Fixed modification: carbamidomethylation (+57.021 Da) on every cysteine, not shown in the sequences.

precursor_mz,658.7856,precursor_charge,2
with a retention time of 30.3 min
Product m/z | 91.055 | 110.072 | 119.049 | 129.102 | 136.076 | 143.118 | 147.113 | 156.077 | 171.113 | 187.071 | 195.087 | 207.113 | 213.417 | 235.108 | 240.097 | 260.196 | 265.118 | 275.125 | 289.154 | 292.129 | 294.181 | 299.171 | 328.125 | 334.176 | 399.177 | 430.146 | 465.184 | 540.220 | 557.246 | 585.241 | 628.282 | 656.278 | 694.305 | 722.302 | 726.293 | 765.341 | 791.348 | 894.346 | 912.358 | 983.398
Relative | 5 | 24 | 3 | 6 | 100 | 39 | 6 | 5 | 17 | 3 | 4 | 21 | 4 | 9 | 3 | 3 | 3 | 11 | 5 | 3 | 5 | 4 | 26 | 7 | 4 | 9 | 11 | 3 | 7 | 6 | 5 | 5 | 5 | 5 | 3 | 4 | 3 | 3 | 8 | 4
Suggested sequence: AVYAGENFHHGD (prob. 99%)
Modified residues: none; Theoretical neutral mass: 1315.5582 Da; Precursor error: -1.2 ppm; Bond coverage: 6 of 11; Protein: Enolase 2 (ENO2, P00925)
Fragment ions:
328.125 y3+
465.184 y4+
726.293 y6+
912.358 y8+
983.398 y9+
171.113 b2+
334.176 b3+
894.346 y8-H2O+
143.118 a2+
187.071 int. GE
195.087 int. HG
207.113 int. YA-CO
235.108 int. YA
275.125 int. HH
292.129 int. YAG
399.177 int. NFH
110.072 imm(H)
136.076 imm(Y)

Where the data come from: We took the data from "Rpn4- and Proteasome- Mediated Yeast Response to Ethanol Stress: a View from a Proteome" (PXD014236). In terms of species, the sample is from Saccharomyces cerevisiae. Conditions of this sample: medium: YPD. Digestion enzyme: trypsin. The measurements were made on Q Exactive HF.